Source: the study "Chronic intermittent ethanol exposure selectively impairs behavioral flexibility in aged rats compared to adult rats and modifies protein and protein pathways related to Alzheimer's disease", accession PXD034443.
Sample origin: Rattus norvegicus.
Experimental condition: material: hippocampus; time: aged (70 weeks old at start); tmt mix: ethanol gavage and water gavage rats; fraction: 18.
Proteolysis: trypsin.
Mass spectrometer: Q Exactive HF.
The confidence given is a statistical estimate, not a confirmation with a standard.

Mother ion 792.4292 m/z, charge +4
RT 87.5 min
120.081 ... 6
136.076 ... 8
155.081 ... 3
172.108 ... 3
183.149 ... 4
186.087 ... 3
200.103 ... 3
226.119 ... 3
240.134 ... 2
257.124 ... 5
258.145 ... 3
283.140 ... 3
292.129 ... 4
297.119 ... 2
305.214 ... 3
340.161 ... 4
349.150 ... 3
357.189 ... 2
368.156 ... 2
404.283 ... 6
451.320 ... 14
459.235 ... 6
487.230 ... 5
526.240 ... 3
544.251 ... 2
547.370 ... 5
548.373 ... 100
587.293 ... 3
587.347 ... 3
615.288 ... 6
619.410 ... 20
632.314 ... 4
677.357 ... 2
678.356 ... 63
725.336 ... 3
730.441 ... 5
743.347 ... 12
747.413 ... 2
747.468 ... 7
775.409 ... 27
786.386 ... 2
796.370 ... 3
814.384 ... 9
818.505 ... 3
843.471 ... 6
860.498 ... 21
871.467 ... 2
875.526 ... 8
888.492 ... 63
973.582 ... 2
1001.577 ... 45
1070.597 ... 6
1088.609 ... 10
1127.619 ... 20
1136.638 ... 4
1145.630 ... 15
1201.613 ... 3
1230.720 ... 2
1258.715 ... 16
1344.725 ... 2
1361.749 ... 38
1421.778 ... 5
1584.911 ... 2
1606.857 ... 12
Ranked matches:
* [+304.2071]-VC[+57.0215]NPIISGLYQGAGAPGAGGFGAQAPK[+304.2071] (very strong, 99%)
Mods: a TMTpro tag on the N-terminus, carbamidomethylation on C2 and a TMTpro tag on K27; Chemical formula: C129[13C]14H226N34[15N]4O40S; Theoretical neutral mass: 3165.6890 Da; Precursor mass error: -0.4 ppm; Matched intensity: 87%; Bond coverage: 18 of 26; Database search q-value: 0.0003; From protein: Heat shock 70 kDa protein 1B (Hspa1b, P0DMW1); Location: 602-628; Species: Rattus norvegicus; Neutral mass: 3165.688 Da
Marked peaks: 451.320 -> y1; 548.373 -> y2; 619.410 -> y3; 747.468 -> y4; 818.505 -> y5; 875.526 -> y6; 1136.638 -> y9; 1361.749 -> y12; 404.283 -> b1; 678.356 -> b3; 775.409 -> b4; 888.492 -> b5; 1001.577 -> b6; 1088.609 -> b7; 1145.630 -> b8; 1258.715 -> b9; 1421.778 -> b10; 1606.857 -> b12; 730.441 -> y4-NH3; 1344.725 -> y12-NH3; 871.467 -> b5-NH3; 1070.597 -> b7-H2O; 1127.619 -> b8-H2O; 747.413 -> a4; 860.498 -> a5; 973.582 -> a6; 1230.720 -> a9; 155.081 -> PG internal; 172.108 -> AQ-CO internal; 186.087 -> QG internal; 200.103 -> AQ internal; 226.119 -> GAP internal; 240.134 -> ISG-H2O internal; 257.124 -> QGA internal; 258.145 -> ISG internal; 283.140 -> GAPG internal; 292.129 -> YQ internal; 340.161 -> PGAGG internal; 349.150 -> YQG internal; 487.230 -> PGAGGF internal; 120.081 -> Imm-F; 136.076 -> Imm-Y; 305.214 -> cleaved tag